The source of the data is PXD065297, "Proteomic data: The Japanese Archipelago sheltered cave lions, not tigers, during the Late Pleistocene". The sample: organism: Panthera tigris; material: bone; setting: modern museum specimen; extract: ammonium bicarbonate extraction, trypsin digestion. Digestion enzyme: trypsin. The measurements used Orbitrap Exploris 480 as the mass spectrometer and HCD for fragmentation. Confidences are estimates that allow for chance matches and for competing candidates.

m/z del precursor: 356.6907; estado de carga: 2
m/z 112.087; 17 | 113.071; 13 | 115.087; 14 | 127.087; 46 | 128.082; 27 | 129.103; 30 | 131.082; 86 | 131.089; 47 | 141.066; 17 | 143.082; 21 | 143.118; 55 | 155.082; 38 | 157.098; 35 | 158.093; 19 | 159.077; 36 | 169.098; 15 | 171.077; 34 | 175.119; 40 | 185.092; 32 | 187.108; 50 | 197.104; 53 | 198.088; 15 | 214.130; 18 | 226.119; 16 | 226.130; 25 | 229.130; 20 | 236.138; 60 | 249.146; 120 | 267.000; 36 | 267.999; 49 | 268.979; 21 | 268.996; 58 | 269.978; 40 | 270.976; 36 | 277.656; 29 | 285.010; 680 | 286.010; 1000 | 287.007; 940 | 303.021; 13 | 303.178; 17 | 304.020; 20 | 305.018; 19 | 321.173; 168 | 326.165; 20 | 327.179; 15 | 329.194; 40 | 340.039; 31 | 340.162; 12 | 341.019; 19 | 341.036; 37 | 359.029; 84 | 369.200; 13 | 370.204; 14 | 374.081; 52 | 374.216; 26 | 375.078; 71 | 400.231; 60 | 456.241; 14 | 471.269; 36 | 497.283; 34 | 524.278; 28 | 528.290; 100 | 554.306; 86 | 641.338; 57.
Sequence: ASGPAGPR
Estimated confidence: confident, 99%
Share of listed intensity explained: 17%
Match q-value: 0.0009
Residues whose order the peaks leave open: G6-P7
Peak assignments:
m/z 112.087; 17 R-NH3 immonium | 113.071; 13 ? | 115.087; 14 ? | 127.087; 46 ? | 128.082; 27 ? | 129.103; 30 ? | 131.082; 86 a(2) | 131.089; 47 ? | 141.066; 17 b(2)-H2O | 143.082; 21 ? | 143.118; 55 ? | 155.082; 38 ? | 157.098; 35 ? | 158.093; 19 y(1)-NH3 | 159.077; 36 b(2) | 169.098; 15 ? | 171.077; 34 ? | 175.119; 40 y(1) | 185.092; 32 ? | 187.108; 50 ? | 197.104; 53 ? | 198.088; 15 b(3)-H2O | 214.130; 18 ? | 226.119; 16 ? | 226.130; 25 ? | 229.130; 20 ? | 236.138; 60 ? | 249.146; 120 y(5) 2+ | 267.000; 36 ? | 267.999; 49 ? | 268.979; 21 ? | 268.996; 58 ? | 269.978; 40 ? | 270.976; 36 ? | 277.656; 29 y(6) 2+ | 285.010; 680 ? | 286.010; 1000 ? | 287.007; 940 ? | 303.021; 13 ? | 303.178; 17 ? | 304.020; 20 ? | 305.018; 19 ? | 321.173; 168 y(7) 2+ | 326.165; 20 ? | 327.179; 15 ? | 329.194; 40 y(3) | 340.039; 31 ? | 340.162; 12 ? | 341.019; 19 ? | 341.036; 37 ? | 359.029; 84 ? | 369.200; 13 ? | 370.204; 14 ? | 374.081; 52 ? | 374.216; 26 ? | 375.078; 71 ? | 400.231; 60 y(4) | 456.241; 14 ? | 471.269; 36 ? | 497.283; 34 y(5) | 524.278; 28 ? | 528.290; 100 ? | 554.306; 86 y(6) | 641.338; 57 y(7).